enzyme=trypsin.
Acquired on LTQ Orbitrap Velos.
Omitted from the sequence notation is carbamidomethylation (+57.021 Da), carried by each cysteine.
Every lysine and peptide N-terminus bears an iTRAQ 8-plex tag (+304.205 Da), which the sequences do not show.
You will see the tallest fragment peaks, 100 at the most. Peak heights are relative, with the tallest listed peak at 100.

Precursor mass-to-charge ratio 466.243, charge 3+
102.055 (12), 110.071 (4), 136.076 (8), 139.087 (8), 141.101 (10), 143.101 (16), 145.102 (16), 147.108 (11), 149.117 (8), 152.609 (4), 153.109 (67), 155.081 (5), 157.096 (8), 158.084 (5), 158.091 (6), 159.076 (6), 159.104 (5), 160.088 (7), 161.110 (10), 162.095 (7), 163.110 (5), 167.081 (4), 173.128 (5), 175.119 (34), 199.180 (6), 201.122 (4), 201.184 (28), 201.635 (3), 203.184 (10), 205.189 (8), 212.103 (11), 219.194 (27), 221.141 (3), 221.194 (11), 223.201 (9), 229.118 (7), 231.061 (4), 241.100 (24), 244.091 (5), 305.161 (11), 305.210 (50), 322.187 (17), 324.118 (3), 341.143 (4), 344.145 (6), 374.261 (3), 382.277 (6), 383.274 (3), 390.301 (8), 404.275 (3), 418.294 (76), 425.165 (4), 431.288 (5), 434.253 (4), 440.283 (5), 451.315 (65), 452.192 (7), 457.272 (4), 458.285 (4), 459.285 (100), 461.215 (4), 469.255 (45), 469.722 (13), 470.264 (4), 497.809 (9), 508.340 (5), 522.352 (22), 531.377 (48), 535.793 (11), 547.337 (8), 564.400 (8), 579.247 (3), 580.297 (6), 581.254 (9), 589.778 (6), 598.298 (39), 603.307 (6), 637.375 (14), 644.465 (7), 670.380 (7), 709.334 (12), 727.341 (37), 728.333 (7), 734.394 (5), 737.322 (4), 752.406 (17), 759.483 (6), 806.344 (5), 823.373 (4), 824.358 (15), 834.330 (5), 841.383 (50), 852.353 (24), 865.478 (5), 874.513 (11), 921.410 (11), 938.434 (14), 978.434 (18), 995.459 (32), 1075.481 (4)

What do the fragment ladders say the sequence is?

Precursor: m/z 466.243; charge: 3+; neutral mass: 1395.707 Da.

Start at 19.018 (water plus a proton) and follow the y series from the C-terminus:
y1 175.119: +156.101 = R
y2 322.187: +147.068 = F
y3 469.255: +147.068 = F
y4 598.298: +129.043 = E
y5 727.341: +129.043 = E
y6 841.383: +114.042 = N
y7 938.434: +97.051 = P
y8 995.459: +57.025 = G
From the final y ion to the full peptide (MH+): 401.26 = P with the terminal +304.21

Reading the b ions from the N-terminus, with a proton (1.007) as the start:
b2 459.285: +458.278 = a gap that fits G + P, after taking off the terminal +304.21 (order open)
b4 670.380: +211.095 = a gap that fits N + P (order open)

Assigned peptide PGPNEEFFR, theoretical mass 1395.709 Da.

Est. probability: 0.99
Fragment ions:
mz,ion
102.055,Imm-E
158.091,y1-NH3
175.119,y1
305.161,y2-NH3
305.210,tag ion
322.187,y2
341.143,int PNE
431.288,a2
459.285,b2
469.255,y3
469.722,y7++
598.298,y4
670.380,b4
709.334,y5-H2O
727.341,y5
823.373,y6-H2O
824.358,y6-NH3
841.383,y6
921.410,y7-NH3
938.434,y7
978.434,y8-NH3
995.459,y8